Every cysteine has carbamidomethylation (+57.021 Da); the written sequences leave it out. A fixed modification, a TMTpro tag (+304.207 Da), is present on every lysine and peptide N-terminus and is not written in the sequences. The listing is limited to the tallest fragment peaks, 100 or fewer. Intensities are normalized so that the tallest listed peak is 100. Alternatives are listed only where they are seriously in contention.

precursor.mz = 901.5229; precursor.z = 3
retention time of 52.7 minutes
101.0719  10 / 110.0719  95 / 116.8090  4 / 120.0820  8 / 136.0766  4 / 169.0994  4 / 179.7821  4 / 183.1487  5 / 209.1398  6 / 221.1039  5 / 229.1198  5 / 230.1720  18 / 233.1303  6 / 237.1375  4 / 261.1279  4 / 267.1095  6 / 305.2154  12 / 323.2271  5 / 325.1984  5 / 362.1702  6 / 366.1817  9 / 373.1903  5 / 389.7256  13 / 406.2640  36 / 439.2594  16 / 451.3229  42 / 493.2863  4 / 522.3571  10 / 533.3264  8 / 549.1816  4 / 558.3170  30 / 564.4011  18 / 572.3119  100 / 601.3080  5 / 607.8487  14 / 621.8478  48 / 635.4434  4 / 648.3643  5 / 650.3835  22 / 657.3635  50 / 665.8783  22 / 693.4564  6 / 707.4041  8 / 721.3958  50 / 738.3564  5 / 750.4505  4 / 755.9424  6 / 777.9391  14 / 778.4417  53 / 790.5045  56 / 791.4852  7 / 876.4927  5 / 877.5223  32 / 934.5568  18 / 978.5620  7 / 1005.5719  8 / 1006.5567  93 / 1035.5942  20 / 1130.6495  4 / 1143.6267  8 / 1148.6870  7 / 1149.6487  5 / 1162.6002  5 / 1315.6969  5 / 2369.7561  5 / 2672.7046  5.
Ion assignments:
imm. Q: 101.0719
imm. H: 110.0719
imm. F: 120.0820
int(HV-CO): 209.1398
int(VE): 229.1198
int(HV): 237.1375
int(EH): 267.1095
cleaved tag: 305.2154
int(VEH): 366.1817
int(PFQ): 373.1903
b1+: 406.2640
y1+: 451.3229
y2+: 564.4011
b7++: 572.3119
b8++: 621.8478
b9-H2O++: 648.3643
b3+: 650.3835
b9++: 657.3635
y3+: 693.4564
b10++: 721.3958
int(PFQVEH): 738.3564
a4+: 750.4505
b11++: 777.9391
b4+: 778.4417
y4+: 790.5045
b13-NH3++: 876.4927
b5+: 877.5223
y6+: 934.5568
a6+: 978.5620
b16++: 1005.5719
b6+: 1006.5567
y7+: 1035.5942
b7+: 1143.6267
y8+: 1148.6870
Likeliest peptide: TPFQVEHVAQLLTGSPELK (high, 99%)
Modifications: only the fixed ones
Molecular formula: C111[13C]14H202N26[15N]4O35
Calculated mass: 2701.5300 Da
Mass error: +6.2 ppm
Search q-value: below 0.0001
From protein: m7GpppX diphosphatase (Dcps, Q9DAR7)
Residues: 86-104
Protein's organism: Mus musculus
Precursor neutral mass: 2701.547 Da
Residues whose order the peaks leave open: P2-F3, G14-S15

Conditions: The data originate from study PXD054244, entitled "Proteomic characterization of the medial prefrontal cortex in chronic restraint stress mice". The sample was taken from Mus musculus. The sample: material: medial prefrontal cortex. Enzyme used for proteolysis: trypsin. Data acquired on Orbitrap Fusion Lumos.